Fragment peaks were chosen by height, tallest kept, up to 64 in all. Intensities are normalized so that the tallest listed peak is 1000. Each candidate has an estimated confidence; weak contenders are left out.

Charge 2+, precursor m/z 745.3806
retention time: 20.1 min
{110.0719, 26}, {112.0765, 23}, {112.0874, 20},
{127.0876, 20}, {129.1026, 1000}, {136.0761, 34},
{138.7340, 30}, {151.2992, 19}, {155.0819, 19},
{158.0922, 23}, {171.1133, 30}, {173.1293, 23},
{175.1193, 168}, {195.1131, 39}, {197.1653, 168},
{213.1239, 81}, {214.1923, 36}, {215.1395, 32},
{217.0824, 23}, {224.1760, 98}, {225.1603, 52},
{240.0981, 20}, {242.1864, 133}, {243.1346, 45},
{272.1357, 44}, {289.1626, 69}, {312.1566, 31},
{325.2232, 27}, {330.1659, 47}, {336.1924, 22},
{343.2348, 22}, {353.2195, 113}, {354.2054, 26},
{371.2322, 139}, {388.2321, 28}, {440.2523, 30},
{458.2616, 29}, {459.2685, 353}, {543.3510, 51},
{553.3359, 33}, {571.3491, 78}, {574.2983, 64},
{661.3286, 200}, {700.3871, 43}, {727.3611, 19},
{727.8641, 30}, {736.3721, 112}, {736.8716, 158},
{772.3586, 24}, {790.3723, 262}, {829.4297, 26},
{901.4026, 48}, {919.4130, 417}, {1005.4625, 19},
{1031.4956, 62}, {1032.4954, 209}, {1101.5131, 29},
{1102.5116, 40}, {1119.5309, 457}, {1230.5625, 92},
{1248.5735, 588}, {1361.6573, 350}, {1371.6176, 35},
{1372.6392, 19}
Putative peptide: KLESLEESDAVNR
Estimated confidence: 99%
Lower-ranked matches: none close
Formula: C61H104N18O25 | Monoisotopic mass: 1488.7420 Da | Precursor mass error: +3.1 ppm | Explained intensity: 75% | Bond coverage: 12 of 12 | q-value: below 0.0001 | Protein: Juvenile hormone binding protein (Q94607) | Protein positions: 341-353 | Neutral mass: 1488.747 Da
Matched peaks: 175.12 -> y1, 289.16 -> y2, 388.23 -> y3, 459.27 -> y4, 574.30 -> y5, 661.33 -> y6, 790.37 -> y7, 919.41 -> y8, 1032.50 -> y9, 1119.53 -> y10, 1248.57 -> y11, 1361.66 -> y12, 242.19 -> b2, 371.23 -> b3, 458.26 -> b4, 571.35 -> b5, 700.39 -> b6, 829.43 -> b7, 1031.50 -> b9, 158.09 -> y1-NH3, 272.14 -> y2-NH3, 772.36 -> y7-H2O, 901.40 -> y8-H2O, 1101.51 -> y10-H2O, 1230.56 -> y11-H2O, 224.18 -> b2-H2O, 225.16 -> b2-NH3, 353.22 -> b3-H2O, 354.21 -> b3-NH3, 440.25 -> b4-H2O, 553.34 -> b5-H2O, 214.19 -> a2, 343.23 -> a3, 543.35 -> a5, 736.37 -> p-H2O^2, 736.87 -> p-NH3^2, 171.11 -> int AV, 215.14 -> int LE-CO, 217.08 -> int ES, 243.13 -> int LE, 312.16 -> int LES-H2O, 330.17 -> int LES, 112.09 -> immonium R-NH3, 1102.51 -> y10-H2O iso1

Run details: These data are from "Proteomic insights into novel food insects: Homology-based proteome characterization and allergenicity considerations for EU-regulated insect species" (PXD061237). Conditions of this sample: material: dried whole insect powder. enzyme=trypsin. Measured on Q Exactive HF.